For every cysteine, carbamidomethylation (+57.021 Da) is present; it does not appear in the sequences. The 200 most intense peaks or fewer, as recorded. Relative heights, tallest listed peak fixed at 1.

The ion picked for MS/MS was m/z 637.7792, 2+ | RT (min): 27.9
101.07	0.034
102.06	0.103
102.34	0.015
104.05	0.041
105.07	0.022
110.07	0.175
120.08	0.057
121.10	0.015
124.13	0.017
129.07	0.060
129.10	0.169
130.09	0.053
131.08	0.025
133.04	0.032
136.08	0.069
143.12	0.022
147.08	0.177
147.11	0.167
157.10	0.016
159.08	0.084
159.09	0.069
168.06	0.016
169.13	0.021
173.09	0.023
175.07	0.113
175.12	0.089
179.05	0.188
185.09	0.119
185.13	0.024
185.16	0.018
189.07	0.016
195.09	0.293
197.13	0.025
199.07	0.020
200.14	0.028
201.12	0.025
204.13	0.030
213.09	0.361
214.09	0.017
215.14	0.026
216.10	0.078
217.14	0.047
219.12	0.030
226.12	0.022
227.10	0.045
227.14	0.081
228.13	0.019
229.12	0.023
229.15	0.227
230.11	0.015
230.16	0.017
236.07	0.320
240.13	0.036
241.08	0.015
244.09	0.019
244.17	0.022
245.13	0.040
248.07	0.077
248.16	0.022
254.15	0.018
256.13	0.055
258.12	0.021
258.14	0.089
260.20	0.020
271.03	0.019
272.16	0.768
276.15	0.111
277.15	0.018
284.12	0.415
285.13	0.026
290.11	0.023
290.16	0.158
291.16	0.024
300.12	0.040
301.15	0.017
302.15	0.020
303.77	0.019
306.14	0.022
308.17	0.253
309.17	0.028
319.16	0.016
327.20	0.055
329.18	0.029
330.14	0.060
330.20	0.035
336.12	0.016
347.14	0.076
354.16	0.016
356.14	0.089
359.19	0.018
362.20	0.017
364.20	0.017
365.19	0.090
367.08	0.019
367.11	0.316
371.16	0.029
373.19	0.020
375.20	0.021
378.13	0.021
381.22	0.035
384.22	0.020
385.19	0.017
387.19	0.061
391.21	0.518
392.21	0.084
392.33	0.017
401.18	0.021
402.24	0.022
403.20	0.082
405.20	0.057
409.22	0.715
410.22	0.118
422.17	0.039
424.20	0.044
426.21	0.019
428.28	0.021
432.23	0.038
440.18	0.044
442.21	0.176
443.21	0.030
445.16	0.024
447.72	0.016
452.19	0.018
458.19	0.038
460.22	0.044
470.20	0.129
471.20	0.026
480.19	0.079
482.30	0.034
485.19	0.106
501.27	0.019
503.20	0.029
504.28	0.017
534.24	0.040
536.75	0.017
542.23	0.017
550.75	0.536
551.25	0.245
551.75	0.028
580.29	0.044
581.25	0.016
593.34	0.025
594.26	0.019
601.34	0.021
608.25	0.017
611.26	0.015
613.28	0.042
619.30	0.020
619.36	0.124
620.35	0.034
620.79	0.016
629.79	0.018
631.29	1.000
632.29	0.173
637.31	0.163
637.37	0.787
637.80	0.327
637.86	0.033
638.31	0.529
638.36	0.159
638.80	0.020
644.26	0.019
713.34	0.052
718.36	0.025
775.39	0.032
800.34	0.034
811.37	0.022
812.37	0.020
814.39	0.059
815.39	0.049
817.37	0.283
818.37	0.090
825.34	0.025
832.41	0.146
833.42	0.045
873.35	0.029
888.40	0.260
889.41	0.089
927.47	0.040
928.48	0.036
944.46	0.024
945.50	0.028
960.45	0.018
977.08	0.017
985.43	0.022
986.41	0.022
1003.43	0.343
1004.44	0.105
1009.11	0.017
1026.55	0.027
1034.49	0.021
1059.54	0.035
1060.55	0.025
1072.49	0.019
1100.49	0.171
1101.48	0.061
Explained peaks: 102.06 (imm. E); 129.10 (y1-H2O); 130.09 (y1-NH3); 147.08 (a2); 147.11 (y1); 159.09 (imm. W); 175.07 (b2); 258.14 (y2-H2O); 276.15 (y2); 277.15 (y2 isotope); 284.12 (int PDA); 285.13 (int PDA isotope); 300.12 (int SPD); 356.14 (int PEE); 371.16 (int SPDA); 387.19 (y3-H2O); 405.20 (y3); 440.18 (b5-H2O); 458.19 (b5); 470.20 (int PDAW); 471.20 (int PDAW isotope); 485.19 (int PEEE); 534.24 (y4); 542.23 (y9-NH3++); 550.75 (y9++); 551.25 (y9++ isotope); 551.75 (y9++ 2nd isotope); 594.26 (y10++); 613.28 (y5-H2O); 631.29 (y5); 632.29 (y5 isotope); 644.26 (b6); 800.34 (y6-NH3); 817.37 (y6); 818.37 (y6 isotope); 888.40 (y7); 889.41 (y7 isotope); 985.43 (y8-H2O); 986.41 (y8-NH3); 1003.43 (y8); 1004.44 (y8 isotope); 1100.49 (y9); 1101.48 (y9 isotope)
Peptide: SSPDAWPEEEK
Conf.: 99%
Monoisotopic mass: 1273.5463 Da | Precursor mass error: -1.9 ppm | Matched intensity: 34% | Backbone bonds with an ion: 10 of 10 | Observed mass: 1273.544 Da | Specificity: one end was not made by the enzyme | Order not fixed by the main ion series: none

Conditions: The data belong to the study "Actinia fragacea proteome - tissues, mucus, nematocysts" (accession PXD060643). Taxon: Actinia fragacea. Sample conditions: material: nematocysts; extract: SDT buffer protein extract, trypsin digest. Enzyme: trypsin. Mass spectrometer: Q Exactive HF.